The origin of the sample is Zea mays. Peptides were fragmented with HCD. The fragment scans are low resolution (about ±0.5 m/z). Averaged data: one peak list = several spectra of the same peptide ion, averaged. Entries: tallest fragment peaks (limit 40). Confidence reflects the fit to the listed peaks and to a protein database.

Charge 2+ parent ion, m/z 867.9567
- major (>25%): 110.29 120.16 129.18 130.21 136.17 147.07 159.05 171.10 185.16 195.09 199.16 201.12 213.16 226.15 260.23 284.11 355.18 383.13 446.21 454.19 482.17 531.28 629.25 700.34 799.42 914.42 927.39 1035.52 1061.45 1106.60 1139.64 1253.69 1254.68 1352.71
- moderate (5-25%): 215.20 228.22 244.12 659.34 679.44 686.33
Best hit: TSGHVFAVDFVESVIK
ID confidence: confident
PTMs: none
Calculated monoisotopic mass: 1733.8988 Da
Bonds covered: 10 of 15
Protein match: Phosphoethanolamine N-methyltransferase 1 (PEAMT1, A0A1D6NER6)
Position in protein: 85-100
Stretches of unproven order: T1-H4, V11-E12, S13-V14
Assigned peaks: {"Imm-F": 120.16, "y1": 147.07, "b2-H2O": 171.10, "y2": 260.23, "a4": 355.18, "b4": 383.13, "y4": 446.21, "a5": 454.19, "b5": 482.17, "b10²⁺": 531.28, "b6": 629.25, "b7": 700.34, "b8": 799.42, "b9": 914.42, "y9": 1035.52, "b10": 1061.45, "y10": 1106.60, "y11": 1253.69, "y11 13C": 1254.68, "y12": 1352.71}